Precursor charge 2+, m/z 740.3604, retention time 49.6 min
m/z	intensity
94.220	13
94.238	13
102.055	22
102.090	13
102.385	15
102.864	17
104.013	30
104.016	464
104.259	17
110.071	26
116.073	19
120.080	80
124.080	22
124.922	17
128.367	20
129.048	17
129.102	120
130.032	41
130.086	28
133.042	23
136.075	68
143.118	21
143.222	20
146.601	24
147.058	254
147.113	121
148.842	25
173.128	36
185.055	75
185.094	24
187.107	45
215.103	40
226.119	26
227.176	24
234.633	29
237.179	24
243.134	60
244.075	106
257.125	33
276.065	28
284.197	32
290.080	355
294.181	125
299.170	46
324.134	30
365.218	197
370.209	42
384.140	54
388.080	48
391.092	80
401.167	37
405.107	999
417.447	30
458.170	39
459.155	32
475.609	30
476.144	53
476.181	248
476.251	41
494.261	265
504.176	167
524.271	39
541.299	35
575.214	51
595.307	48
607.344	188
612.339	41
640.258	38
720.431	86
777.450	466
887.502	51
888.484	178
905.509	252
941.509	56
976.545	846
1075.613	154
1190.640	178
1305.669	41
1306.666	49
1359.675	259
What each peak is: 147.11 y1, 294.18 y2, 365.22 y3, 494.26 y4, 607.34 y5, 720.43 y6, 777.45 y7, 905.51 y8, 976.55 y9, 1075.61 y10, 1190.64 y11, 1305.67 y12, 290.08 b2, 405.11 b3, 504.18 b4, 575.21 b5, 129.10 y1-H2O, 130.09 y1-NH3, 476.25 y4-H2O, 887.50 y8-H2O, 888.48 y8-NH3, 147.06 a1, 476.18 a4, 187.11 internal-DV-CO, 215.10 internal-DV, 227.18 internal-LI, 243.13 internal-IE, 257.13 internal-AQG, 284.20 internal-GLI, 299.17 internal-VAQ, 370.21 internal-AQGL, 401.17 internal-DDVA, 102.06 E immonium, 120.08 F immonium, 1306.67 y12 M+1
Candidate sequences:
1. C(+71.04)DDVAQGLIEAFK, 0.90
PTMs: propionamide on C1
Chemical formula: C64H102N16O22S
Monoisotopic mass: 1478.7075 Da
Precursor mass error: -0.9 ppm
Intensity explained: 73%
Bonds covered: 12 of 12
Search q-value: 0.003
Precursor neutral mass: 1478.706 Da
Residues whose order the peaks leave open: none

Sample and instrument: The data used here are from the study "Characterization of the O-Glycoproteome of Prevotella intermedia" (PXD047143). Species: Prevotella intermedia ATCC 25611 = DSM 20706. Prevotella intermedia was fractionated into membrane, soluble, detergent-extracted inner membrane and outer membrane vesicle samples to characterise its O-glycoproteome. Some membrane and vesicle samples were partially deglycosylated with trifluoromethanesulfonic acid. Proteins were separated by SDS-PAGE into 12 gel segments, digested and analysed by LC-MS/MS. The sample: strain: ATCC 25611. The protein sample was treated with trypsin for digestion. The measurements were made on Orbitrap Fusion Lumos.